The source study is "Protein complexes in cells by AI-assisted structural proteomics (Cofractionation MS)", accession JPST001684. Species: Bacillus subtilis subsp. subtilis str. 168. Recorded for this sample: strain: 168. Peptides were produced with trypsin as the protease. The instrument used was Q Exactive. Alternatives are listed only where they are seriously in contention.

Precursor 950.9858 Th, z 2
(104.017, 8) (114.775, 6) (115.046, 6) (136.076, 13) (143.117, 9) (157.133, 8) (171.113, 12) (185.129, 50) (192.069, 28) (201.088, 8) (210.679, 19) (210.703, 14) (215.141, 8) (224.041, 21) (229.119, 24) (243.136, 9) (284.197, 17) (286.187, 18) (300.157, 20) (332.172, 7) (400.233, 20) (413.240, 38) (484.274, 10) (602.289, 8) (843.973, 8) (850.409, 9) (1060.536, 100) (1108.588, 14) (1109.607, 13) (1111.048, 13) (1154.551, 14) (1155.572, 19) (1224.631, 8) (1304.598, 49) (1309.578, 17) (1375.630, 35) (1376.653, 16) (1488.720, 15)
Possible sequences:
- IAVELADEPIFTSDNPR(me): 0.85
- none of these: 0.15
PTMs: methylation on R17; Calculated mass: 1899.9578 Da; Cleavages seen: 10 of 16; From protein: UDP-N-acetylmuramoyl-L-alanyl-D-glutamate--2,6-diaminopimelate ligase (murE, Q03523); Residues the ladder does not order: I1-A2, D7-E8, P9-I10, F11-T12, S13-D14, P16-R17
Explained peaks: 286.187 [y_2], 400.233 [y_3], 602.289 [y_5], 850.409 [y_7], 1060.536 [y_9], 1304.598 [y_11], 1375.630 [y_12], 1488.720 [y_13], 185.129 [b_2], 284.197 [b_3], 413.240 [b_4], 157.133 [a_2], 143.117 [internal-AV-CO], 171.113 [internal-AV], 215.141 [internal-EL-CO], 229.119 [internal-VE], 243.136 [internal-EL], 300.157 [internal-AVE]